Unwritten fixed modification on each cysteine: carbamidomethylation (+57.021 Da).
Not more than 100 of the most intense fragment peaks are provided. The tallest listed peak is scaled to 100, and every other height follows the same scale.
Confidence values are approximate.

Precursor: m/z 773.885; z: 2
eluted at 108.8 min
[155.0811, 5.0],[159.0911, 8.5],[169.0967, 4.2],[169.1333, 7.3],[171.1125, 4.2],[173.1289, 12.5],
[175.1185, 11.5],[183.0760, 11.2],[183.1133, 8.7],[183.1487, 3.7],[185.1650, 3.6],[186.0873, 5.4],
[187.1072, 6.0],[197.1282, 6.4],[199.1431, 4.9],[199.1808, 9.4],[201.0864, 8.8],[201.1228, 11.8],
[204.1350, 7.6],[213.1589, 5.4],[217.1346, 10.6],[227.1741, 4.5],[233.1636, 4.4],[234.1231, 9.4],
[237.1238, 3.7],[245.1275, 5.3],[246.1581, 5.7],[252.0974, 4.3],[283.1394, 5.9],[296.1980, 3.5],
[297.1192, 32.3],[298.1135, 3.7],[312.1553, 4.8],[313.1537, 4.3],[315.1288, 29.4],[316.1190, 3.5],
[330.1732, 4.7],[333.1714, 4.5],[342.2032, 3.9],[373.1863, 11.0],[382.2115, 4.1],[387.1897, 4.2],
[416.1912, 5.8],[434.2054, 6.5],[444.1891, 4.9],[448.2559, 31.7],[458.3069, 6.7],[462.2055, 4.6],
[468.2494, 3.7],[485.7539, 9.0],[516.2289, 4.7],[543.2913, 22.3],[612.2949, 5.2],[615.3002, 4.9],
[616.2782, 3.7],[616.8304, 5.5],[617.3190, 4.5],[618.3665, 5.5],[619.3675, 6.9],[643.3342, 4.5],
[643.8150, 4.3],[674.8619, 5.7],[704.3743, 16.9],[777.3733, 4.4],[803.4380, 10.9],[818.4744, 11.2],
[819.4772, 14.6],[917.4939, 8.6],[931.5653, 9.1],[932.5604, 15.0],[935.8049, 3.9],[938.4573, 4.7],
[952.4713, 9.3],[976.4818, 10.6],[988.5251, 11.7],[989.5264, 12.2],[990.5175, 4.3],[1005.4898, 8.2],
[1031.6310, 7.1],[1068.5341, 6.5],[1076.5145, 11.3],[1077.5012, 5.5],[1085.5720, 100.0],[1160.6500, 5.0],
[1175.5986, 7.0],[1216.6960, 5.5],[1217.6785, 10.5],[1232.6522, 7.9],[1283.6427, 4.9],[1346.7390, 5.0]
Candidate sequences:
- EANFPANVMDVIAR, probability 0.99
Elemental formula: C67H107N19O21S; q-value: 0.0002; Source protein: Probable ATP-dependent RNA helicase DDX5 (Ddx5, G3HCT4)
Interpreted peaks: 175.1185 -> y1 | 183.0760 -> b2-H2O | 201.0864 -> b2 | 246.1581 -> y2 | 283.1394 -> internal PAN | 297.1192 -> b3-H2O | 315.1288 -> b3 | 434.2054 -> a4 | 444.1891 -> b4-H2O | 458.3069 -> y4 | 462.2055 -> b4 | 485.7539 -> y9-H2O(2+) | 543.2913 -> y10(2+) | 616.8304 -> y11(2+) | 704.3743 -> y6 | 803.4380 -> y7 | 917.4939 -> y8 | 988.5251 -> y9 | 989.5264 -> y9 M+1 | 1068.5341 -> y10-NH3 | 1085.5720 -> y10 | 1232.6522 -> y11

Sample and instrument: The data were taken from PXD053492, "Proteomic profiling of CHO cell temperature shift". Species: Cricetulus griseus. The sample: strain: CHO-K1 (monoclonal antibody producing); material: cells; medium: SFM-II; treatment: 37 °C (no shift). The protease here was trypsin. Instrument used: Orbitrap Eclipse. Fragmentation used: HCD.